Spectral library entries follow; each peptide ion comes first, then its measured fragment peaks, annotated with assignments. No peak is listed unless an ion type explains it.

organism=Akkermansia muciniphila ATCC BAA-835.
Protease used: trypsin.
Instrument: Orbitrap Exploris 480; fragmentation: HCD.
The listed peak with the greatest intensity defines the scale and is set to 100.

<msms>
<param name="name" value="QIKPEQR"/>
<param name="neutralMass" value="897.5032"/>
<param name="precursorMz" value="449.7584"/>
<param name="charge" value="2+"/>
<mz_array>529.272 440.753 441.248 657.367 303.178 214.154 224.140 329.187 175.119 352.235 265.140 320.675 512.245 770.458 578.326 640.336 242.151</mz_array>
<intensity_array>100 70 65 44 17 15 14 9 6 4 4 4 4 3 3 3 2</intensity_array>
<ion>"y4" "precursor-18^2" "precursor-17^2" "y5" "y2" "a2" "b2-18" "y5^2" "y1" "b3-18" "y4^2" "y5-17^2" "y4-17" "y6" "b5-18" "y5-17" "b2"</ion>
</msms>
Confidence: almost certain